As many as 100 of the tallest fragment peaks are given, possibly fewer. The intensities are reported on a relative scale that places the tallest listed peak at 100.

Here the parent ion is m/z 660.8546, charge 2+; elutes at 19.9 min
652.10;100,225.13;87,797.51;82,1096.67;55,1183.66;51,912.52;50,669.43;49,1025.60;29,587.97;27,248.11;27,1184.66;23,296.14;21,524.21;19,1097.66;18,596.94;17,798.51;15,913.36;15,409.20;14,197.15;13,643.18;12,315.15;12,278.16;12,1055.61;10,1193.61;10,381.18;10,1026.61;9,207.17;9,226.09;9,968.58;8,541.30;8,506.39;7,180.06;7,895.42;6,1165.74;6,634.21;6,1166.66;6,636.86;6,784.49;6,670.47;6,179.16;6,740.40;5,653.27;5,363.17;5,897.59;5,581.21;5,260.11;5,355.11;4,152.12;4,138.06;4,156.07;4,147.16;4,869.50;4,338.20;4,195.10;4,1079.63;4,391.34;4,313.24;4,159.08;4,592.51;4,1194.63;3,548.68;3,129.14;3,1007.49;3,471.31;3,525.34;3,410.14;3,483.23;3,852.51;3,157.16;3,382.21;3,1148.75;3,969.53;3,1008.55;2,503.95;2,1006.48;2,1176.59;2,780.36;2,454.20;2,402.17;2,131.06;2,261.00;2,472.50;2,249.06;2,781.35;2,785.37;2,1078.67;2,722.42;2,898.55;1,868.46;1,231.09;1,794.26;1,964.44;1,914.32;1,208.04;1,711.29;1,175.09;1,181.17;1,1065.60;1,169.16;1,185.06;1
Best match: HSAIDGAPTRPAK (confidence 0.99)
Modified residues: none
Formula: C56H93N19O18
Monoisotopic mass: 1319.6946 Da
Precursor mass error: +0.0 ppm
Matched intensity: 76%
Cleavages seen: 10 of 12
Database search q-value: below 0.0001
Species: Mycolicibacterium smegmatis
Order not shown by the fragments: P8-T9, P11-A12
Fragment matches:
| m/z | ion |
|---|---|
| 129.14 | y1-H2O |
| 147.16 | y1 |
| 197.15 | a2 |
| 207.17 | b2-H2O |
| 225.13 | b2 |
| 278.16 | b3-H2O |
| 296.14 | b3 |
| 315.15 | y3 |
| 381.18 | a4 |
| 409.20 | b4 |
| 410.14 | b4 13C |
| 454.20 | y4-NH3 |
| 471.31 | y4 |
| 506.39 | b5-H2O |
| 524.21 | b5 |
| 525.34 | b5 13C |
| 581.21 | b6 |
| 587.97 | b12++ |
| 634.21 | b7-H2O |
| 652.10 | parent-H2O++ |
| 669.43 | y6 |
| 670.47 | y6 13C |
| 722.42 | y7-H2O |
| 740.40 | y7 |
| 780.36 | y8-NH3 |
| 797.51 | y8 |
| 798.51 | y8 13C |
| 895.42 | y9-NH3 |
| 912.52 | y9 |
| 913.36 | y9 13C |
| 1006.48 | b10 |
| 1007.49 | y10-H2O |
| 1025.60 | y10 |
| 1026.61 | y10 13C |
| 1079.63 | y11-NH3 |
| 1096.67 | y11 |
| 1097.66 | y11 13C |
| 1165.74 | y12-H2O |
| 1183.66 | y12 |
| 1184.66 | y12 13C |

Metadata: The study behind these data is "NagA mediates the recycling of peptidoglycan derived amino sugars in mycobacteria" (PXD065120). Species of origin: Mycolicibacterium smegmatis. Conditions of this sample: material: whole cells; medium: Middlebrook 7H9; time: mid-exponential phase (OD600 0.8); genotype: wild type. The enzyme used for digestion was trypsin. What were the spectra measured on? Orbitrap Fusion. Fragment masses are of low resolution, good to about 0.5 m/z.